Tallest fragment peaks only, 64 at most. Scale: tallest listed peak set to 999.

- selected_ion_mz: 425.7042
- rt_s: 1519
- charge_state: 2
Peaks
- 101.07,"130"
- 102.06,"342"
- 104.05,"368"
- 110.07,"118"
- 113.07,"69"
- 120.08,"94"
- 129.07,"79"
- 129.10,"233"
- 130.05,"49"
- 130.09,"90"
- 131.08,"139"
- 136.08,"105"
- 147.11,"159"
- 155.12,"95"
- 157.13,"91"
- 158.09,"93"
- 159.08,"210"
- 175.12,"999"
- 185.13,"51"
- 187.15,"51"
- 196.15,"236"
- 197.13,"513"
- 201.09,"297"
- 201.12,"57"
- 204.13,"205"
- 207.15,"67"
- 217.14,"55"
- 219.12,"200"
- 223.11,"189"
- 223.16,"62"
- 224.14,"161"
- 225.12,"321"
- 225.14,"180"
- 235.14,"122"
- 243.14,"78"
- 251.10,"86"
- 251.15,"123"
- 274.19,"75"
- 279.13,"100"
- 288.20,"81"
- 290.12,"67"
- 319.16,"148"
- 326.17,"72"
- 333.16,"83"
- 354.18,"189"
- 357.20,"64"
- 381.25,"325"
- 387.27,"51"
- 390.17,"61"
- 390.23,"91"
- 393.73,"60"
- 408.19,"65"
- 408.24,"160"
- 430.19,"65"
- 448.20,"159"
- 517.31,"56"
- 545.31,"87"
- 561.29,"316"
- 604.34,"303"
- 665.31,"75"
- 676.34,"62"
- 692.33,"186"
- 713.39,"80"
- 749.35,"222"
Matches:
1. TGMLEDGK	secure, 99%
Mods: none
Formula: C34H59N9O14S
Monoisotopic mass: 849.3902 Da
Precursor mass error: +4.3 ppm
Matched intensity: 30%
Bond coverage: 7 of 7
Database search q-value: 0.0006
Termini: one end was not made by the enzyme
Assigned peaks: imm E 102.06; imm M 104.05; y1-H2O+ 129.10; y1-NH3+ 130.09; a2+ 131.08; y1+ 147.11; b2+ 159.08; y2+ 204.13; b3+ 290.12; y3+ 319.16; y4-H2O+ 430.19; y4+ 448.20; y5+ 561.29; y6+ 692.33; y7+ 749.35

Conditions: The origin of the sample is Homo sapiens. Enzymatic digestion was performed using trypsin. MS2 fragmentation method: HCD.